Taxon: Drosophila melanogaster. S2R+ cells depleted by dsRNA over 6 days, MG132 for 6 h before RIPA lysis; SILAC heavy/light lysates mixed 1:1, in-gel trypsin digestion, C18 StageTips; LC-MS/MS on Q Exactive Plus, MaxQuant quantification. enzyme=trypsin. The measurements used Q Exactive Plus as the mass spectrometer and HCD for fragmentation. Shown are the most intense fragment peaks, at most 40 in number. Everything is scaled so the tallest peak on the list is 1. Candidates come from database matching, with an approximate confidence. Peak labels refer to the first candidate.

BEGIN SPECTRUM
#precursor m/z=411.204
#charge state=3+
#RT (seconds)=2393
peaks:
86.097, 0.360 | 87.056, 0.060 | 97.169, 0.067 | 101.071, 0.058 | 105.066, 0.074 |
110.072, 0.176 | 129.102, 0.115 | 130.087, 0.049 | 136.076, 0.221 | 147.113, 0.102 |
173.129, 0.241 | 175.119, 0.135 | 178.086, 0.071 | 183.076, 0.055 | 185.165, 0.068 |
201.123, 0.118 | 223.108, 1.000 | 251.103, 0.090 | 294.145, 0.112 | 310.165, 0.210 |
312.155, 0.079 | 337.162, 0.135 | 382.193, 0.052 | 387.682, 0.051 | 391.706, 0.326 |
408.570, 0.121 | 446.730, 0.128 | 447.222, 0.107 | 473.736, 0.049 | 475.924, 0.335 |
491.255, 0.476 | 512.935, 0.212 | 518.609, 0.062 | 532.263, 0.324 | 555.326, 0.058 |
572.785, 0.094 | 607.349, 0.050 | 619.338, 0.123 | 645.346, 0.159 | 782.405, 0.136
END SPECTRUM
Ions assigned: 86.097 imm. L/I, 101.071 imm. Q, 110.072 imm. H, 136.076 imm. Y, 175.119 y1, 223.108 a2, 251.103 b2, 294.145 a3, 337.162 AQH internal, 382.193 y9^3, 391.706 y6^2, 447.222 y7-NH3^2, 491.255 y8^2, 532.263 y4, 572.785 y9^2, 645.346 y5, 782.405 y6
Best candidate: SYAQHIGHYR 0.99
Calculated mass: 1230.5894 Da
Matched intensity: 61%
From protein: Zizimin, isoform K (Ziz, M9PCG3)
Taxon: Drosophila melanogaster
Precursor neutral mass: 1230.590 Da